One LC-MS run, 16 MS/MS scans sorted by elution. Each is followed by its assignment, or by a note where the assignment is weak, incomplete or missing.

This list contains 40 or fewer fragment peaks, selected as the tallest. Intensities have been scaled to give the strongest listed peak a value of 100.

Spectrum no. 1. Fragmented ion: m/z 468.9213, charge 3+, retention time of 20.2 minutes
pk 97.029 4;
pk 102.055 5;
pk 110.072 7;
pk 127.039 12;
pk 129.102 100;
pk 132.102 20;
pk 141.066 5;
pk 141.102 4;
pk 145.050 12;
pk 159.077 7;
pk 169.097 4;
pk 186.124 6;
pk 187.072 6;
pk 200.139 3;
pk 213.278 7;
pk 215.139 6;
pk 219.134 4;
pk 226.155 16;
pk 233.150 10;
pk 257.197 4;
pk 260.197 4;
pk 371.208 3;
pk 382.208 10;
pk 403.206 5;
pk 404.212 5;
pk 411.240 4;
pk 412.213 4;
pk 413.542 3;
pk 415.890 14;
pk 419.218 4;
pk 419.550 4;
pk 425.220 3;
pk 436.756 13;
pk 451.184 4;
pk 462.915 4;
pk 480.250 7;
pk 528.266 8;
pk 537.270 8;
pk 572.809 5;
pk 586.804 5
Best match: no reliable match

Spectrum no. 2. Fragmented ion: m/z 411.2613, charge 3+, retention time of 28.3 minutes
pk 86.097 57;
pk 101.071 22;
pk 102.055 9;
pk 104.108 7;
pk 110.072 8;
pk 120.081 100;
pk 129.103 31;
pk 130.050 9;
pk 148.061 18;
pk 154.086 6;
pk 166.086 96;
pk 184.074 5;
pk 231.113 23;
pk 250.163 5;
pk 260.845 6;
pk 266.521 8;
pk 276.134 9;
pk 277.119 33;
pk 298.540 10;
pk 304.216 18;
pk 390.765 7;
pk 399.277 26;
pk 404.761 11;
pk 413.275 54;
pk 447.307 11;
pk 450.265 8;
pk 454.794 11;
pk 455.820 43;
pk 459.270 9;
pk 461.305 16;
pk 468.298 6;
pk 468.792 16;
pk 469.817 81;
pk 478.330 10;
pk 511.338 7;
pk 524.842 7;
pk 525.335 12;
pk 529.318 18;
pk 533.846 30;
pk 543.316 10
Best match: KKRKGQVIQF
Confidence: probable, 85%
Annotation:
pk 86.097 57 L/I immonium;
pk 101.071 22 Q immonium;
pk 102.055 9 n/a;
pk 104.108 7 n/a;
pk 110.072 8 n/a;
pk 120.081 100 F immonium;
pk 129.103 31 b2 2+;
pk 130.050 9 n/a;
pk 148.061 18 n/a;
pk 154.086 6 n/a;
pk 166.086 96 y1;
pk 184.074 5 n/a;
pk 231.113 23 n/a;
pk 250.163 5 n/a;
pk 260.845 6 n/a;
pk 266.521 8 n/a;
pk 276.134 9 y2-H2O;
pk 277.119 33 y2-NH3;
pk 298.540 10 n/a;
pk 304.216 18 n/a;
pk 390.765 7 n/a;
pk 399.277 26 n/a;
pk 404.761 11 b7-NH3 2+;
pk 413.275 54 b7 2+;
pk 447.307 11 n/a;
pk 450.265 8 n/a;
pk 454.794 11 n/a;
pk 455.820 43 n/a;
pk 459.270 9 n/a;
pk 461.305 16 b8-NH3 2+;
pk 468.298 6 n/a;
pk 468.792 16 n/a;
pk 469.817 81 b8 2+;
pk 478.330 10 n/a;
pk 511.338 7 n/a;
pk 524.842 7 b9-H2O 2+;
pk 525.335 12 b9-NH3 2+;
pk 529.318 18 n/a;
pk 533.846 30 b9 2+;
pk 543.316 10 n/a

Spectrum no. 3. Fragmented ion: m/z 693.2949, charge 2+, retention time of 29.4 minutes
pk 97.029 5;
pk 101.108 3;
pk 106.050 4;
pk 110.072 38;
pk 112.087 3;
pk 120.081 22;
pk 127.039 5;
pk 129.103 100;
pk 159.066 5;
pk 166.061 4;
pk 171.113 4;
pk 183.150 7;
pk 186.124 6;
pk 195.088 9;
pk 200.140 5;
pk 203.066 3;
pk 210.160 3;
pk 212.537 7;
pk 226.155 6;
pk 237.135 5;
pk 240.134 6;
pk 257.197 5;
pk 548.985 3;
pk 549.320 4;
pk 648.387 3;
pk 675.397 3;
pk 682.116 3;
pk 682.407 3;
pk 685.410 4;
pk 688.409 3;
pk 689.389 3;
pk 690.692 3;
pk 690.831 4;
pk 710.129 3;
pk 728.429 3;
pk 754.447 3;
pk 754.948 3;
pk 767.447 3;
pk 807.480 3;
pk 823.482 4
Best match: none found

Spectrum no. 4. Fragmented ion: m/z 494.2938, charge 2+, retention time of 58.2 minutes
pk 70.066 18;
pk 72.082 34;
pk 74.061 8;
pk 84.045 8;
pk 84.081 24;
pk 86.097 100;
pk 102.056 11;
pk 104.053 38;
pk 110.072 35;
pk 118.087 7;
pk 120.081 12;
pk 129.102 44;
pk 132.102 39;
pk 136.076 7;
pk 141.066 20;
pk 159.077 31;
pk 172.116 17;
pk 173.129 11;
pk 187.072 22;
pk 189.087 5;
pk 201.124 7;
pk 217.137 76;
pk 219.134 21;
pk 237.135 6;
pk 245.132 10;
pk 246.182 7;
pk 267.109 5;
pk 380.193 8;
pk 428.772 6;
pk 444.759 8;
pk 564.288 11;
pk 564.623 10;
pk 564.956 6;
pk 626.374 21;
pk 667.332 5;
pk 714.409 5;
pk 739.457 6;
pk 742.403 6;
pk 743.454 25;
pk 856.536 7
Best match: MLGGRNIKV
Confidence: likely, 65%
Annotation:
pk 70.066 18 n/a;
pk 72.082 34 V immonium;
pk 74.061 8 n/a;
pk 84.045 8 n/a;
pk 84.081 24 K-NH3 immonium;
pk 86.097 100 L/I immonium;
pk 102.056 11 n/a;
pk 104.053 38 M immonium;
pk 110.072 35 n/a;
pk 118.087 7 y1;
pk 120.081 12 n/a;
pk 129.102 44 n/a;
pk 132.102 39 n/a;
pk 136.076 7 n/a;
pk 141.066 20 n/a;
pk 159.077 31 n/a;
pk 172.116 17 n/a;
pk 173.129 11 n/a;
pk 187.072 22 n/a;
pk 189.087 5 n/a;
pk 201.124 7 n/a;
pk 217.137 76 a2;
pk 219.134 21 n/a;
pk 237.135 6 n/a;
pk 245.132 10 b2;
pk 246.182 7 y2;
pk 267.109 5 n/a;
pk 380.193 8 n/a;
pk 428.772 6 y8 2+;
pk 444.759 8 n/a;
pk 564.288 11 n/a;
pk 564.623 10 n/a;
pk 564.956 6 n/a;
pk 626.374 21 n/a;
pk 667.332 5 n/a;
pk 714.409 5 a7;
pk 739.457 6 n/a;
pk 742.403 6 b7;
pk 743.454 25 y7;
pk 856.536 7 y8

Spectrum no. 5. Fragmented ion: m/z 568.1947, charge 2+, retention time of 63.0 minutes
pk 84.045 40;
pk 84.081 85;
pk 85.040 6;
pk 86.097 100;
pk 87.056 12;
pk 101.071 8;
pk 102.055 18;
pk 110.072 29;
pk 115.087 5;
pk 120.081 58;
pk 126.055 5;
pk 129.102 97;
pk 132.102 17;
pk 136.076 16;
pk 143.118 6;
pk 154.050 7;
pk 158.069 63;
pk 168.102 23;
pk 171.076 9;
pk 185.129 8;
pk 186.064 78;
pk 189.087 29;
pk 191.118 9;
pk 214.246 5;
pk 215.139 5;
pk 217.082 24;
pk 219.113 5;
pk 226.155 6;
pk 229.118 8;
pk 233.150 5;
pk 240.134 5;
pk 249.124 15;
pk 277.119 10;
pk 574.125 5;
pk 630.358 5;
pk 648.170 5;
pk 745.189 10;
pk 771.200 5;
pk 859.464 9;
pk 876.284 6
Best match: unidentified

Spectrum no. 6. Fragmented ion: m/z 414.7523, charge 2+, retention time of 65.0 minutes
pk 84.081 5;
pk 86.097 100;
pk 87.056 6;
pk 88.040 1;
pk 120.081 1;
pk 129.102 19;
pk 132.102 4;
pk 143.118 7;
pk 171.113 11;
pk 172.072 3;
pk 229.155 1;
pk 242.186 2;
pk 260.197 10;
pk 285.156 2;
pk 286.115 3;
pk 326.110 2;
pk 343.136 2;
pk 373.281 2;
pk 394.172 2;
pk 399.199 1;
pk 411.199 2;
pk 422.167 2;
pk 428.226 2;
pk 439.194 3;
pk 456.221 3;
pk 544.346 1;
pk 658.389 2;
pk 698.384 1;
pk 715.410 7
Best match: LGNGNIKL
Confidence: probable, 90%
Species: Homo sapiens
Annotation:
pk 84.081 5 K-NH3 immonium;
pk 86.097 100 L/I immonium;
pk 87.056 6 N immonium;
pk 88.040 1 n/a;
pk 120.081 1 n/a;
pk 129.102 19 n/a;
pk 132.102 4 y1;
pk 143.118 7 a2;
pk 171.113 11 b2;
pk 172.072 3 int(GN);
pk 229.155 1 n/a;
pk 242.186 2 y2-H2O;
pk 260.197 10 y2;
pk 285.156 2 b3;
pk 286.115 3 int(NGN);
pk 326.110 2 n/a;
pk 343.136 2 int(GNGN);
pk 373.281 2 y3;
pk 394.172 2 n/a;
pk 399.199 1 int(NGNI);
pk 411.199 2 n/a;
pk 422.167 2 n/a;
pk 428.226 2 a5;
pk 439.194 3 b5-NH3;
pk 456.221 3 b5;
pk 544.346 1 y5;
pk 658.389 2 y6;
pk 698.384 1 y7-NH3;
pk 715.410 7 y7

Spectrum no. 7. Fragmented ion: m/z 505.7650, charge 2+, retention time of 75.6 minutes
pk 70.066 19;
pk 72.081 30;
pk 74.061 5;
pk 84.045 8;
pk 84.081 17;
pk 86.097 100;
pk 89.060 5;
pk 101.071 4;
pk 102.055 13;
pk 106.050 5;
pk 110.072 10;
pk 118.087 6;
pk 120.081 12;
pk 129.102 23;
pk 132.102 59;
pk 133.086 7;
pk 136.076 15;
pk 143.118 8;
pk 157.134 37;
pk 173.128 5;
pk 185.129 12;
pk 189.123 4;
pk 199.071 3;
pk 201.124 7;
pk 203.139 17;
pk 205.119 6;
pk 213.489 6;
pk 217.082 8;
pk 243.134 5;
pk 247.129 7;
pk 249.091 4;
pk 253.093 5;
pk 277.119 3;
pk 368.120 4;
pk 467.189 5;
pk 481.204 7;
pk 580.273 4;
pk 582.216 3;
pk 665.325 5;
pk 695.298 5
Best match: SIDCYLLAL
Confidence: possible, 45%
Alternative assignments: SIDCYLLAI, possible, 45%
I/L variants: identical fragment masses.
Annotation, taking the likeliest candidate:
pk 70.066 19 n/a;
pk 72.081 30 n/a;
pk 74.061 5 n/a;
pk 84.045 8 n/a;
pk 84.081 17 n/a;
pk 86.097 100 L/I immonium;
pk 89.060 5 n/a;
pk 101.071 4 n/a;
pk 102.055 13 n/a;
pk 106.050 5 n/a;
pk 110.072 10 n/a;
pk 118.087 6 n/a;
pk 120.081 12 n/a;
pk 129.102 23 n/a;
pk 132.102 59 y1;
pk 133.086 7 n/a;
pk 136.076 15 Y immonium;
pk 143.118 8 n/a;
pk 157.134 37 n/a;
pk 173.128 5 a2;
pk 185.129 12 y2-H2O;
pk 189.123 4 n/a;
pk 199.071 3 n/a;
pk 201.124 7 b2;
pk 203.139 17 y2;
pk 205.119 6 n/a;
pk 213.489 6 n/a;
pk 217.082 8 n/a;
pk 243.134 5 n/a;
pk 247.129 7 n/a;
pk 249.091 4 n/a;
pk 253.093 5 n/a;
pk 277.119 3 n/a;
pk 368.120 4 n/a;
pk 467.189 5 n/a;
pk 481.204 7 n/a;
pk 580.273 4 n/a;
pk 582.216 3 n/a;
pk 665.325 5 n/a;
pk 695.298 5 n/a

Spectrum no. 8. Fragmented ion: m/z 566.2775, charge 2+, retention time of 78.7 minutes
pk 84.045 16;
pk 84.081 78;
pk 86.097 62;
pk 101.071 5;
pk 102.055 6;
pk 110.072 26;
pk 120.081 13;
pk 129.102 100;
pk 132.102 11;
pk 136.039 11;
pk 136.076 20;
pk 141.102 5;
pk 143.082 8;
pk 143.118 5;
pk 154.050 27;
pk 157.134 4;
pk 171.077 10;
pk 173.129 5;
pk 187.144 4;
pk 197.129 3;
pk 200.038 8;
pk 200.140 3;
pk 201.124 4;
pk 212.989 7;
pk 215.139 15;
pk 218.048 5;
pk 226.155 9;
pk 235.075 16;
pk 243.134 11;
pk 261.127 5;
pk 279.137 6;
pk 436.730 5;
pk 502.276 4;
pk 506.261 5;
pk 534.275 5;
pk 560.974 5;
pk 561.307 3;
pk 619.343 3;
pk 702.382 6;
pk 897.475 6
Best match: unknown

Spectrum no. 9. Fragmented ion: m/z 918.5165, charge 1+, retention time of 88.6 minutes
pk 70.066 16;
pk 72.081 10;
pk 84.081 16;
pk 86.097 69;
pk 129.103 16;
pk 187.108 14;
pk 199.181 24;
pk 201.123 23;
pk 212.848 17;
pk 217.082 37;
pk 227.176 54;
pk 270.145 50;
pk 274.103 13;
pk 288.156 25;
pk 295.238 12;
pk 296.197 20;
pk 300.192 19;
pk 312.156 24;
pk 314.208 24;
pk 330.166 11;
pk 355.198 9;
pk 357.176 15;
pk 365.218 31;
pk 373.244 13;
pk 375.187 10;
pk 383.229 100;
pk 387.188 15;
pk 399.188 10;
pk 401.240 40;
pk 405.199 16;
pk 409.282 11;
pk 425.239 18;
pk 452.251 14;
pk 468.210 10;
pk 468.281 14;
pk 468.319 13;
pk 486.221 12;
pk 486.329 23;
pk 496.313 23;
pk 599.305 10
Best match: LSLSLSADI
Confidence: possible, 50%
Alternative assignments: ILSSISEGL, unlikely, 30%; ISSLLSEVA, unlikely, 5%
The fragments do not clearly separate these candidates.
Annotation, taking the likeliest candidate:
pk 70.066 16 n/a;
pk 72.081 10 n/a;
pk 84.081 16 n/a;
pk 86.097 69 L/I immonium;
pk 129.103 16 n/a;
pk 187.108 14 n/a;
pk 199.181 24 n/a;
pk 201.123 23 b2;
pk 212.848 17 n/a;
pk 217.082 37 n/a;
pk 227.176 54 n/a;
pk 270.145 50 int(SLS-H2O);
pk 274.103 13 int(SAD);
pk 288.156 25 int(SLS);
pk 295.238 12 n/a;
pk 296.197 20 n/a;
pk 300.192 19 n/a;
pk 312.156 24 n/a;
pk 314.208 24 b3;
pk 330.166 11 n/a;
pk 355.198 9 n/a;
pk 357.176 15 n/a;
pk 365.218 31 n/a;
pk 373.244 13 a4;
pk 375.187 10 n/a;
pk 383.229 100 b4-H2O;
pk 387.188 15 y4-H2O;
pk 399.188 10 n/a;
pk 401.240 40 b4;
pk 405.199 16 y4;
pk 409.282 11 n/a;
pk 425.239 18 n/a;
pk 452.251 14 n/a;
pk 468.210 10 n/a;
pk 468.281 14 n/a;
pk 468.319 13 n/a;
pk 486.221 12 n/a;
pk 486.329 23 n/a;
pk 496.313 23 b5-H2O;
pk 599.305 10 n/a

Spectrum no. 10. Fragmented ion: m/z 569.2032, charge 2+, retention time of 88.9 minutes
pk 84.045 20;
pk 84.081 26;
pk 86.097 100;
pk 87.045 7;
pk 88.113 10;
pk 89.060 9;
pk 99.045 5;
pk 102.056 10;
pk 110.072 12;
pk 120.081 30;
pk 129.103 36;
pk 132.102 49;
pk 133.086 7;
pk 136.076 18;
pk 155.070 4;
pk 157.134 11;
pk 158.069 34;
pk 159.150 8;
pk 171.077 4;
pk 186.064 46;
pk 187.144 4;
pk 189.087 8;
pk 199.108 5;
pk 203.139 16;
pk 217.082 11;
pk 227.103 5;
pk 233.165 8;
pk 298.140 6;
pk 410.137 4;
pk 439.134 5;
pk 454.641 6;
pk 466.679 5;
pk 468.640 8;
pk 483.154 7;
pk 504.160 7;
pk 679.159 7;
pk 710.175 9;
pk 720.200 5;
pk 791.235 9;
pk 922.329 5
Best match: unidentified

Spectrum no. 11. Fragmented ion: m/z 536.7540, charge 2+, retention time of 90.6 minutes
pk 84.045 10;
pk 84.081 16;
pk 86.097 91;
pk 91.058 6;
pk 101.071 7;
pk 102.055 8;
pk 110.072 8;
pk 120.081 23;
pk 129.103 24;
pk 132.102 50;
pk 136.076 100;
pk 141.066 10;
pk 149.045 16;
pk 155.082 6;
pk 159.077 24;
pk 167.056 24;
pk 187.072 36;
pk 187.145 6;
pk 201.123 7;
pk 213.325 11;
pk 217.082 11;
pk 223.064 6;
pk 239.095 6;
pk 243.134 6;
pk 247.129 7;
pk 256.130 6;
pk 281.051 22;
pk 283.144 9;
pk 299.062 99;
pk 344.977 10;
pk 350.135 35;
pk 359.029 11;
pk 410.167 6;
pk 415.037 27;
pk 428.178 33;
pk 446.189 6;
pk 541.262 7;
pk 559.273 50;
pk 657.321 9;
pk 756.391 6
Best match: no reliable match

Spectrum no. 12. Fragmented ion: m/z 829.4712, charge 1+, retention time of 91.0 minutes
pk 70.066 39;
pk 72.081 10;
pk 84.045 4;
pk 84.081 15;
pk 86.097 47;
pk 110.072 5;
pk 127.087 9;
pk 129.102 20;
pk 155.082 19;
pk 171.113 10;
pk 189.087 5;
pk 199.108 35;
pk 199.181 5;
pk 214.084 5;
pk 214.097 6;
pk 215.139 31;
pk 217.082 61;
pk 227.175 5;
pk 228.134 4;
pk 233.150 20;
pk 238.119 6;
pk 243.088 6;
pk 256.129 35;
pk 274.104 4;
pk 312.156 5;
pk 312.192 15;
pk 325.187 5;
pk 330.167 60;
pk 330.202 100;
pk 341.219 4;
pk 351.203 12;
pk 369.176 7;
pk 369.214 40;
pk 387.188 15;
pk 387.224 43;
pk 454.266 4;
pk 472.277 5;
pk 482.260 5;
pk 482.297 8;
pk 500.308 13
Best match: SEILGPTL
Confidence: likely, 80%
Alternative assignments: SELGIPTI, unlikely, 10%; SEILGPLT, unlikely, 5%
The fragments do not clearly separate these candidates.
Annotation, taking the likeliest candidate:
pk 70.066 39 P immonium;
pk 72.081 10 n/a;
pk 84.045 4 E-H2O immonium;
pk 84.081 15 n/a;
pk 86.097 47 L/I immonium;
pk 110.072 5 n/a;
pk 127.087 9 int(GP-CO);
pk 129.102 20 n/a;
pk 155.082 19 int(GP);
pk 171.113 10 int(LG);
pk 189.087 5 a2;
pk 199.108 35 int(PT);
pk 199.181 5 int(IL-CO);
pk 214.084 5 n/a;
pk 214.097 6 n/a;
pk 215.139 31 y2-H2O;
pk 217.082 61 b2;
pk 227.175 5 int(IL);
pk 228.134 4 n/a;
pk 233.150 20 y2;
pk 238.119 6 int(GPT-H2O);
pk 243.088 6 n/a;
pk 256.129 35 int(GPT);
pk 274.104 4 n/a;
pk 312.156 5 n/a;
pk 312.192 15 y3-H2O;
pk 325.187 5 n/a;
pk 330.167 60 b3;
pk 330.202 100 y3;
pk 341.219 4 n/a;
pk 351.203 12 n/a;
pk 369.176 7 n/a;
pk 369.214 40 y4-H2O;
pk 387.188 15 n/a;
pk 387.224 43 y4;
pk 454.266 4 n/a;
pk 472.277 5 n/a;
pk 482.260 5 b5-H2O;
pk 482.297 8 y5-H2O;
pk 500.308 13 y5

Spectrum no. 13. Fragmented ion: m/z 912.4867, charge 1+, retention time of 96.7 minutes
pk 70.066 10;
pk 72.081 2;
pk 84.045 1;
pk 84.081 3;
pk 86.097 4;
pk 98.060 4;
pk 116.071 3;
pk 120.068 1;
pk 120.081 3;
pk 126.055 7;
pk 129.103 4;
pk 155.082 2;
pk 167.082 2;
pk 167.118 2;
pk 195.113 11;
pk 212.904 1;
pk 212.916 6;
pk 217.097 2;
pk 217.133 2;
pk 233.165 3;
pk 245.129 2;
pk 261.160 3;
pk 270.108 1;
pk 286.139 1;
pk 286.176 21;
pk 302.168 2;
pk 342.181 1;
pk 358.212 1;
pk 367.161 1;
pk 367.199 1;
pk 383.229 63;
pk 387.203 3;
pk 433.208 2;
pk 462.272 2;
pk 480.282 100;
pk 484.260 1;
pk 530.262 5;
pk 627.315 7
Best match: FLGDPPPGL
Confidence: likely, 75%
Annotation:
pk 70.066 10 P immonium;
pk 72.081 2 n/a;
pk 84.045 1 n/a;
pk 84.081 3 n/a;
pk 86.097 4 L/I immonium;
pk 98.060 4 n/a;
pk 116.071 3 n/a;
pk 120.068 1 n/a;
pk 120.081 3 F immonium;
pk 126.055 7 n/a;
pk 129.103 4 n/a;
pk 155.082 2 int(PG);
pk 167.082 2 n/a;
pk 167.118 2 int(PP-CO);
pk 195.113 11 int(PP);
pk 212.904 1 n/a;
pk 212.916 6 n/a;
pk 217.097 2 n/a;
pk 217.133 2 n/a;
pk 233.165 3 a2;
pk 245.129 2 n/a;
pk 261.160 3 b2;
pk 270.108 1 int(GDP);
pk 286.139 1 int(LGD);
pk 286.176 21 y3;
pk 302.168 2 n/a;
pk 342.181 1 n/a;
pk 358.212 1 n/a;
pk 367.161 1 int(GDPP);
pk 367.199 1 n/a;
pk 383.229 63 y4;
pk 387.203 3 n/a;
pk 433.208 2 b4;
pk 462.272 2 n/a;
pk 480.282 100 y5;
pk 484.260 1 n/a;
pk 530.262 5 b5;
pk 627.315 7 b6

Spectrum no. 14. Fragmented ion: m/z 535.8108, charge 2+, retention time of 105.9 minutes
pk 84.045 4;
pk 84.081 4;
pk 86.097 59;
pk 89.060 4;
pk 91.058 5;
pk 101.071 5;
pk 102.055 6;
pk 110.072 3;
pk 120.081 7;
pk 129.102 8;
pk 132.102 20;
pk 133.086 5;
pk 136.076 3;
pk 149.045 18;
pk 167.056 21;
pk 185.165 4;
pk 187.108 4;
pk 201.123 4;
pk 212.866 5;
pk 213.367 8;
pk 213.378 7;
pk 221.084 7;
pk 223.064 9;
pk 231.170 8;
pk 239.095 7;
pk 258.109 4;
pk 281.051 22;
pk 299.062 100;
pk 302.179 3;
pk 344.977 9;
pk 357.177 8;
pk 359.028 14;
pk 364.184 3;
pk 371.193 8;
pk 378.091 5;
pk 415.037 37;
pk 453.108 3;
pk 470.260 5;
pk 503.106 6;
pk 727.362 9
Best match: VEQIQELVL
Confidence: probable, 90%
Species: Homo sapiens
Annotation:
pk 84.045 4 E-H2O immonium;
pk 84.081 4 n/a;
pk 86.097 59 L/I immonium;
pk 89.060 4 n/a;
pk 91.058 5 n/a;
pk 101.071 5 Q immonium;
pk 102.055 6 E immonium;
pk 110.072 3 n/a;
pk 120.081 7 n/a;
pk 129.102 8 n/a;
pk 132.102 20 y1;
pk 133.086 5 n/a;
pk 136.076 3 n/a;
pk 149.045 18 n/a;
pk 167.056 21 n/a;
pk 185.165 4 n/a;
pk 187.108 4 n/a;
pk 201.123 4 a2;
pk 212.866 5 n/a;
pk 213.367 8 n/a;
pk 213.378 7 n/a;
pk 221.084 7 n/a;
pk 223.064 9 n/a;
pk 231.170 8 y2;
pk 239.095 7 n/a;
pk 258.109 4 n/a;
pk 281.051 22 n/a;
pk 299.062 100 n/a;
pk 302.179 3 n/a;
pk 344.977 9 n/a;
pk 357.177 8 b3;
pk 359.028 14 n/a;
pk 364.184 3 n/a;
pk 371.193 8 int(EQI);
pk 378.091 5 n/a;
pk 415.037 37 n/a;
pk 453.108 3 n/a;
pk 470.260 5 b4;
pk 503.106 6 n/a;
pk 727.362 9 b6

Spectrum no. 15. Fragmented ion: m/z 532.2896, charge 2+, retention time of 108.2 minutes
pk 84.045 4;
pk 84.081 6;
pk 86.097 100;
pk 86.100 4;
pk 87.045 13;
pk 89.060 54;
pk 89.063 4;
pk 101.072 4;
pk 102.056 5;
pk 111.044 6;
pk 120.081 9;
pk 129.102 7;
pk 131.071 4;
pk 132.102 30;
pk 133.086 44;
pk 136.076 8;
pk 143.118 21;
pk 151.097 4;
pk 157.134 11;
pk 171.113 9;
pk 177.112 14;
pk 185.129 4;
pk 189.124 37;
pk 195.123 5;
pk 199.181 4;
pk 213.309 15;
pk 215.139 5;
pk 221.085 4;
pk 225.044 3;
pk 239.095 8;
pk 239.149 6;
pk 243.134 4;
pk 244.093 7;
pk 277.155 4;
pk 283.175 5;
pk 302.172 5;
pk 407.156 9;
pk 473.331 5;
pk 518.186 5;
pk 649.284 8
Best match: IENEYIIGL
Confidence: likely, 70%
Annotation:
pk 84.045 4 E-H2O immonium;
pk 84.081 6 n/a;
pk 86.097 100 L/I immonium;
pk 86.100 4 n/a;
pk 87.045 13 n/a;
pk 89.060 54 n/a;
pk 89.063 4 n/a;
pk 101.072 4 n/a;
pk 102.056 5 E immonium;
pk 111.044 6 n/a;
pk 120.081 9 n/a;
pk 129.102 7 n/a;
pk 131.071 4 n/a;
pk 132.102 30 y1;
pk 133.086 44 n/a;
pk 136.076 8 Y immonium;
pk 143.118 21 n/a;
pk 151.097 4 n/a;
pk 157.134 11 n/a;
pk 171.113 9 y2-H2O;
pk 177.112 14 n/a;
pk 185.129 4 n/a;
pk 189.124 37 y2;
pk 195.123 5 n/a;
pk 199.181 4 n/a;
pk 213.309 15 n/a;
pk 215.139 5 a2;
pk 221.085 4 n/a;
pk 225.044 3 n/a;
pk 239.095 8 n/a;
pk 239.149 6 n/a;
pk 243.134 4 b2;
pk 244.093 7 n/a;
pk 277.155 4 n/a;
pk 283.175 5 n/a;
pk 302.172 5 n/a;
pk 407.156 9 int(NEY);
pk 473.331 5 n/a;
pk 518.186 5 n/a;
pk 649.284 8 b5

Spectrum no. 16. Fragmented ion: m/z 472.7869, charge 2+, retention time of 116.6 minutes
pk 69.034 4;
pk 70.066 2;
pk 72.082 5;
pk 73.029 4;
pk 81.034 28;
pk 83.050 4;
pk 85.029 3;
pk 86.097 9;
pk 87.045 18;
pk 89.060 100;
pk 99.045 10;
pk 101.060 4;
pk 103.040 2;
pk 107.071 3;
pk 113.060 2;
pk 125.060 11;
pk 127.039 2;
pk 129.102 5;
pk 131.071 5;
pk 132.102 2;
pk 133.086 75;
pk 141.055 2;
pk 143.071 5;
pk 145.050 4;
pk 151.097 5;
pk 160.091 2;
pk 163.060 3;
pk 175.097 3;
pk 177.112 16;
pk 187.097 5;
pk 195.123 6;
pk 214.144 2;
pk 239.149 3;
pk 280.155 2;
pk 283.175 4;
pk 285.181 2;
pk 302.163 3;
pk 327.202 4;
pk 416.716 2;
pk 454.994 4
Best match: unidentified

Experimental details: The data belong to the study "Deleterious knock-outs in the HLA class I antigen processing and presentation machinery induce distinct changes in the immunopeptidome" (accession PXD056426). Sample source (organism): Homo sapiens. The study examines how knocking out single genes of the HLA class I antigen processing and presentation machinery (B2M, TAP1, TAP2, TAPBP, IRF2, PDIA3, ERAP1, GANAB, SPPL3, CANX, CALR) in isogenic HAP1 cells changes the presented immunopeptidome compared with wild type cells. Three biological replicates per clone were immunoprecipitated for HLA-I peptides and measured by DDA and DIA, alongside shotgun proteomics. Experimental condition: strain: HAP1; material: cultured cells; extract: HLA class I immunopeptides (W6/32 immunoprecipitation). The peptides under study were measured in the absence of a protease digestion step. Run on Q Exactive HF, fragmented with HCD.